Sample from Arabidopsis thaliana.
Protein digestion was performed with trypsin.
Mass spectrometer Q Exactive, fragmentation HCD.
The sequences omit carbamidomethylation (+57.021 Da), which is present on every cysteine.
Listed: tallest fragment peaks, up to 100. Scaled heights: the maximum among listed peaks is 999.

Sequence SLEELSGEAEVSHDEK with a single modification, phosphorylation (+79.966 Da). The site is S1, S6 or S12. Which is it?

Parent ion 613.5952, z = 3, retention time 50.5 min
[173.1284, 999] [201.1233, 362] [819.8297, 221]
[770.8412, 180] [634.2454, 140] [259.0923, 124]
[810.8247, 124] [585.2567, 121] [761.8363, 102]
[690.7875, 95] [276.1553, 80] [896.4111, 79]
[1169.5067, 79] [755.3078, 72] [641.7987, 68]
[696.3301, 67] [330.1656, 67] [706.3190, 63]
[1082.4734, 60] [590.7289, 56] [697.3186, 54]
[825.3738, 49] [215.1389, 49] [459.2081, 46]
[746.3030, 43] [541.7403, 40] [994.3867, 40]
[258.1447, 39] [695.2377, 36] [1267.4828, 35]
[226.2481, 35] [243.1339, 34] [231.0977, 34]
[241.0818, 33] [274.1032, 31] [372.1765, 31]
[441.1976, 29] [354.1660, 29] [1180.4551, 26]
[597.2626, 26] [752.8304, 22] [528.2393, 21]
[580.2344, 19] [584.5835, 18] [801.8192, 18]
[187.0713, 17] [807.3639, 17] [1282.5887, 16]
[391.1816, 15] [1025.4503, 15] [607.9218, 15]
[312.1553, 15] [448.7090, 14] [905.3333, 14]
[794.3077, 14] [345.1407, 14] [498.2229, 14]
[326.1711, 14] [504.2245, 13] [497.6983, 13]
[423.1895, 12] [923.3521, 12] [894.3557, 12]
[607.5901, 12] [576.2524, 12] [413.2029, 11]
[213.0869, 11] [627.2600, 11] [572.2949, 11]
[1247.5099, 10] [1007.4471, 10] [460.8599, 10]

Take y10²⁺ at 590.7289, y5 at 695.2377 and y8 at 994.3867: this evidence fits S12 and not S6. The ions b2 at 201.1233, y12²⁺ at 690.7875 and y14²⁺ at 819.8297 fit S12 and not S1. Answer: S12 (SLEELSGEAEVS(ph)HDEK).

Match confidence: 0.99
Interpreted peaks: {"173.1284": "a2", "187.0713": "internal GE", "201.1233": "b2", "215.1389": "internal LE-CO", "231.0977": "internal EE-CO", "241.0818": "internal EE-H2O", "243.1339": "internal LE", "258.1447": "y2-H2O", "259.0923": "internal EE", "274.1032": "internal SGE", "276.1553": "y2", "312.1553": "b3-H2O", "330.1656": "b3", "345.1407": "internal SGEA", "354.1660": "internal LEE-H2O", "372.1765": "internal LEE", "391.1816": "y3", "441.1976": "b4-H2O", "448.7090": "y8-H3PO4²⁺", "459.2081": "b4", "497.6983": "y8²⁺", "528.2393": "y4", "541.7403": "y10-H3PO4²⁺", "572.2949": "b5", "584.5835": "y15³⁺", "585.2567": "y11-H3PO4²⁺", "590.7289": "y10²⁺", "597.2626": "y5-H3PO4", "607.5901": "precursor-H2O³⁺", "607.9218": "precursor-NH3³⁺", "634.2454": "y11²⁺", "641.7987": "y12-H3PO4²⁺", "690.7875": "y12²⁺", "695.2377": "y5", "696.3301": "y6-H3PO4", "706.3190": "y13-H3PO4²⁺", "746.3030": "y13-H2O²⁺", "755.3078": "y13²⁺", "770.8412": "y14-H3PO4²⁺", "794.3077": "y6", "810.8247": "y14-H2O²⁺", "819.8297": "y14²⁺", "825.3738": "y7-H3PO4", "896.4111": "y8-H3PO4", "905.3333": "y7-H2O", "923.3521": "y7", "994.3867": "y8", "1025.4503": "y9-H3PO4", "1082.4734": "y10-H3PO4", "1169.5067": "y11-H3PO4", "1180.4551": "y10", "1267.4828": "y11", "1282.5887": "y12-H3PO4"}